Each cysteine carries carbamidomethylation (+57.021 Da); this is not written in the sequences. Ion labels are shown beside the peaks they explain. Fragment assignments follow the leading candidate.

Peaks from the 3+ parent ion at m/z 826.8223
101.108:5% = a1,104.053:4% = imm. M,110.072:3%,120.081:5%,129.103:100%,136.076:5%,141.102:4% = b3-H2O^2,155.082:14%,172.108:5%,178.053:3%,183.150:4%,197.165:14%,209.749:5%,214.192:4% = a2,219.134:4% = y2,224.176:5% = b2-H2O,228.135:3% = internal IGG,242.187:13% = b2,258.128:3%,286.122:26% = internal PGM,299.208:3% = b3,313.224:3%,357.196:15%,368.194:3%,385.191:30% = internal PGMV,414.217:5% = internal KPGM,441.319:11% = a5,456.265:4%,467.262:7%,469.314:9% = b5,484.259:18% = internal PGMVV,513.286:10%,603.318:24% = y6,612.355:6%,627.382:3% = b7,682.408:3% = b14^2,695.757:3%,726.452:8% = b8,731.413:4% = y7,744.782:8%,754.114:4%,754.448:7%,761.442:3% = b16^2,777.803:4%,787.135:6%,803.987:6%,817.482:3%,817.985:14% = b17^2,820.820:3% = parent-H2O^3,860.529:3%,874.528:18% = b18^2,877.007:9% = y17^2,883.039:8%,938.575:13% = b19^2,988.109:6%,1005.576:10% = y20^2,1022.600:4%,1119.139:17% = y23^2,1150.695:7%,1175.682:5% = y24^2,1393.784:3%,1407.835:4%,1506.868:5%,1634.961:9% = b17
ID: KIGGIGTVPVGRVETGILKPGMVVT - 99%
PTMs: none | Theoretical neutral mass: 2477.4404 Da | Precursor mass error: +1.9 ppm | Intensity explained: 50% | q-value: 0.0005 | Observed mass: 2477.445 Da

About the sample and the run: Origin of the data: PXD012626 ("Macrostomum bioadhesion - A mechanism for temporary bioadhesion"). Species: Macrostomum lignano. The peptides come from proteins digested with Lys-N. Fragmentation was carried out by HCD, with Q Exactive as the instrument.